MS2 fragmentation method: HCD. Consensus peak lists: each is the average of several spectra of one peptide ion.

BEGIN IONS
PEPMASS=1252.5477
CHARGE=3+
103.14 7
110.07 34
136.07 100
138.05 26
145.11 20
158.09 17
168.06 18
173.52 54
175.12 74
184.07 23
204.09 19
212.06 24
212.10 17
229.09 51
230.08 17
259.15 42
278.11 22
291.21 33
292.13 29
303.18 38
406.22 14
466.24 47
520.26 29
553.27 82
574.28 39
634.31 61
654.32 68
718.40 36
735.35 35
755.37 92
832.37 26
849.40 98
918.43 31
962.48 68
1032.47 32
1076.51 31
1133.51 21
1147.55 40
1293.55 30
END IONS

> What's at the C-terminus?
R = arginine.

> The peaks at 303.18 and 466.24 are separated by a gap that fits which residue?
Spacing 163.06 -> tyrosine (Y), residue mass 163.06.

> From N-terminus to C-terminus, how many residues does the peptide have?
29 residues long.

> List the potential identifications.
[+144.1021]-NFNNTNINAYQQNNYNNNYC[+57.0215]TNYTTSYQR - 99%

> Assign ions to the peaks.
136.07 [Y immonium], 849.40 [b6], 755.37 [y6], 553.27 [y4], 175.12 [y1], 962.48 [b7], 654.32 [y5], 634.31 [b4], 229.09 [internal NN], 466.24 [y3], 259.15 [b1], 1147.55 [b9], 303.18 [y2], 735.35 [b5], 1032.47 [y8], 1076.51 [b8], 918.43 [y7], 1293.55 [y10], 520.26 [b3], 292.13 [internal YQ], 832.37 [b6-NH3], 278.11 [internal NY], 1133.51 [y9], 145.11 [whole tag], 158.09 [y1-NH3], 406.22 [b2]